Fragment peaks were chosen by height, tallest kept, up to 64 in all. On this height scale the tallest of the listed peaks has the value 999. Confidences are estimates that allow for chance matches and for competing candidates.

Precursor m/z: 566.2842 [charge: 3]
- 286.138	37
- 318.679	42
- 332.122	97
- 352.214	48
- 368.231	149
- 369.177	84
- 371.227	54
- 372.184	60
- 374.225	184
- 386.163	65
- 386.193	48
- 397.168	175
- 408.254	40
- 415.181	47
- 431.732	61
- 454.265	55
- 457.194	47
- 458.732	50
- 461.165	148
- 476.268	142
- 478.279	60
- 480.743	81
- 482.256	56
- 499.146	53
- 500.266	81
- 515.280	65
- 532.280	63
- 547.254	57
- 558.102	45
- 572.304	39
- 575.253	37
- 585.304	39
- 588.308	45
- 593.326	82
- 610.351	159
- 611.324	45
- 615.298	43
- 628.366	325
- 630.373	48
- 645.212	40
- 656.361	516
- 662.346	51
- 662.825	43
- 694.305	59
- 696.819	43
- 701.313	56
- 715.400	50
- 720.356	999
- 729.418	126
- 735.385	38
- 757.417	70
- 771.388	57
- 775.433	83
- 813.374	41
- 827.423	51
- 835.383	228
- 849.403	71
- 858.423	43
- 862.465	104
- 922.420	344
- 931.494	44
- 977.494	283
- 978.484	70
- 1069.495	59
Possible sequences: {"KKEELFSDPM(+15.99)SEIK": "90%"}
PTMs: oxidation on M10 | Molecular formula: C74H121N17O26S | Monoisotopic mass: 1695.8389 Da | Intensity explained: 58% | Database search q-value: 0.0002 | Observed mass: 1695.831 Da
Assigned peaks:
- 368.231: b3-H2O
- 371.227: y3-H2O
- 431.732: b7^2
- 476.268: y4
- 480.743: b8-NH3^2
- 515.280: b4
- 610.351: b5-H2O
- 628.366: b5
- 656.361: y6-CH4SO
- 720.356: y6
- 757.417: b6-H2O
- 771.388: y7-CH4SO
- 775.433: b6
- 835.383: y7
- 858.423: y8-CH4SO
- 862.465: b7
- 922.420: y8
- 977.494: b8
- 1069.495: y9

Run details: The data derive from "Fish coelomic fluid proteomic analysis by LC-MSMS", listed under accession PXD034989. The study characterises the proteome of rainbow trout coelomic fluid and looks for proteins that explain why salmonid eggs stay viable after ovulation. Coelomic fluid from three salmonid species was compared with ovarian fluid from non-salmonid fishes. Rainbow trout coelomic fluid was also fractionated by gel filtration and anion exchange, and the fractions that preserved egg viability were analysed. Cleaved with trypsin. The spectra were recorded on timsTOF Pro.